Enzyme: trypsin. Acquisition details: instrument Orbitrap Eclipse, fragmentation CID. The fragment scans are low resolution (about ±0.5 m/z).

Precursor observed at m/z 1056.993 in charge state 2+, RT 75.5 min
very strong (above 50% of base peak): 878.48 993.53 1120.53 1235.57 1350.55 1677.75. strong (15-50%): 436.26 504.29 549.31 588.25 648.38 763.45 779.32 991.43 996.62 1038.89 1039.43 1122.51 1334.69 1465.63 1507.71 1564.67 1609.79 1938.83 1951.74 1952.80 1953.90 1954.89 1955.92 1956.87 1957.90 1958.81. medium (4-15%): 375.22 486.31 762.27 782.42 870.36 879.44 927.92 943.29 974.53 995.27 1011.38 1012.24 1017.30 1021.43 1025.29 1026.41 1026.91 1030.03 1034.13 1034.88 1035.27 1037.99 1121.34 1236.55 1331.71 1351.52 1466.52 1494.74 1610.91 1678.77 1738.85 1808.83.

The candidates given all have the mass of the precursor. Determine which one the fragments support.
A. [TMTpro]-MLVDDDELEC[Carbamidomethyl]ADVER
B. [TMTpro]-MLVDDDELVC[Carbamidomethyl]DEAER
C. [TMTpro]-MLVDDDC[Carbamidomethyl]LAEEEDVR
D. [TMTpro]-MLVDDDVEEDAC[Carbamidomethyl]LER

Answer: B

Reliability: 99%
Peak annotations:
m/z 375.22: y_3
m/z 436.26: b_1
m/z 486.31: y_4-18
m/z 504.29: y_4
m/z 549.31: b_2
m/z 648.38: b_3
m/z 762.27: y_6-17
m/z 763.45: b_4
m/z 779.32: y_6
m/z 878.48: b_5 or y_7
m/z 974.53: y_8-17
m/z 991.43: y_8
m/z 993.53: b_6
m/z 1120.53: y_9
m/z 1121.34: y_9 isotope
m/z 1122.51: b_7
m/z 1235.57: y_10
m/z 1236.55: y_10 isotope
m/z 1334.69: b_9
m/z 1350.55: y_11
m/z 1351.52: y_11 isotope
m/z 1465.63: y_12
m/z 1466.52: y_12 isotope
m/z 1494.74: b_10
m/z 1564.67: y_13
m/z 1609.79: b_11
m/z 1610.91: b_11 isotope
m/z 1677.75: y_14
m/z 1678.77: y_14 isotope
m/z 1738.85: b_12
m/z 1938.83: b_14